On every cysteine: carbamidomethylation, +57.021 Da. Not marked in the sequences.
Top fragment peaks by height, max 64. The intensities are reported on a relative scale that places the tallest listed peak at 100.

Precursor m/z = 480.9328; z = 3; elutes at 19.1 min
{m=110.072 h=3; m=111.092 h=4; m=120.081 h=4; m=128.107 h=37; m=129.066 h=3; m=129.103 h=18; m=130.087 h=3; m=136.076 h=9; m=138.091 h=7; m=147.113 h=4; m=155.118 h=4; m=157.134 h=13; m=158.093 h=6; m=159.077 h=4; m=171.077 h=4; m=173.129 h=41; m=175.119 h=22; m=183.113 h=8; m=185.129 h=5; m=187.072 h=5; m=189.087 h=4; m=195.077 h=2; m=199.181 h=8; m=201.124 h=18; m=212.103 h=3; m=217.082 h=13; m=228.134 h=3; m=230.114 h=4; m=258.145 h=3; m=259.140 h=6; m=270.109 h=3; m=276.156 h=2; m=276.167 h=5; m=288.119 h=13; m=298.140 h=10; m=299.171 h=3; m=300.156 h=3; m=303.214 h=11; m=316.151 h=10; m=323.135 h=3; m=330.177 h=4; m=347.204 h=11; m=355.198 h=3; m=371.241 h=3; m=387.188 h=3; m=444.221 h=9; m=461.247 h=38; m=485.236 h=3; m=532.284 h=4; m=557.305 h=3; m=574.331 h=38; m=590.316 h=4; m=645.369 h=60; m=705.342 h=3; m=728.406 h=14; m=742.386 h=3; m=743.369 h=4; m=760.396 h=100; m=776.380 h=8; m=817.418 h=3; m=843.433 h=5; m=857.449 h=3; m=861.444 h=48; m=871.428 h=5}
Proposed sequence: LLQTQEPVNDKR
Match probability: 0.90
Precursor error: +2.3 ppm
Cleavages seen: 5 of 11
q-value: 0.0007
Observed mass: 1439.777 Da
Residues whose order the peaks leave open: L1-Q5, P7-V8, N9-D10
Identified fragments: [(175.119, "y_1"), (303.214, "y_2"), (532.284, "y_4"), (728.406, "y_6"), (857.449, "y_7"), (158.093, "y_1-17"), (199.181, "a_2")]

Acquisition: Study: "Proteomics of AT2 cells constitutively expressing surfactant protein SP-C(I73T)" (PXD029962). Biological source: Mus musculus. Recorded for this sample: strain: C57BL/6J; material: isolated lung alveolar type 2 cells; genotype: wild type (WT/CreERT). Digestion protease: trypsin. MS instrument: Q Exactive HF | fragmentation: HCD.